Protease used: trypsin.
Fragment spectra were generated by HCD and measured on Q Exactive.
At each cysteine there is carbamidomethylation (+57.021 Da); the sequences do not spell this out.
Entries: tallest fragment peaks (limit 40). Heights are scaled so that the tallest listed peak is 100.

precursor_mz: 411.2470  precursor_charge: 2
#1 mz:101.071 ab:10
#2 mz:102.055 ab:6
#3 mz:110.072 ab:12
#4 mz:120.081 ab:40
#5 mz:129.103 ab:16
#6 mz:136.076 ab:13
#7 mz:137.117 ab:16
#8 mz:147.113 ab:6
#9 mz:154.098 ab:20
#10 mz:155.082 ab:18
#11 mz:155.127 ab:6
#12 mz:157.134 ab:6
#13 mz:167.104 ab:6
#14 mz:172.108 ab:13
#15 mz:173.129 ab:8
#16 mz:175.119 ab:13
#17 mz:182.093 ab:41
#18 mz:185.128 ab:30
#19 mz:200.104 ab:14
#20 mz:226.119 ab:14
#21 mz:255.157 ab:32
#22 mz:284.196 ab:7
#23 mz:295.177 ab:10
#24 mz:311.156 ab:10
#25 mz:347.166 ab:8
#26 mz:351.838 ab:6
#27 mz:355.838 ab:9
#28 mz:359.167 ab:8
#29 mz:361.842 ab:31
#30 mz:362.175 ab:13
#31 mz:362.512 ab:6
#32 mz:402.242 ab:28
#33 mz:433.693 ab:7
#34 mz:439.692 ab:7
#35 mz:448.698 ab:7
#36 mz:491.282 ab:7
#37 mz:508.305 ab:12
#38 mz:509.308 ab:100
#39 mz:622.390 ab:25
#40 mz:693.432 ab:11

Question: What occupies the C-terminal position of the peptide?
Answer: Arginine [R].

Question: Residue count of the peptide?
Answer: Number of residues: 7.

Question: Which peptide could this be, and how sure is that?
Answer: QALPQVR[Label:13C(6)15N(4)] 99%

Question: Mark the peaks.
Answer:
y1 185.13
y2 284.20
y4 509.31
y4++ 255.16
y5 622.39
y6 693.43
b2 200.10
b2-H2O 182.09
b3-H2O 295.18
a1 101.07
a2 172.11
p-H2O++ 402.24
internal-PQ 226.12

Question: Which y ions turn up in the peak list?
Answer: y1, y2, y4, y5 and y6.

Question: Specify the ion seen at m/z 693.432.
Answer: m/z 693.432 is labelled y6, which refers to the last 6 residues (ALPQVR), charge 1+.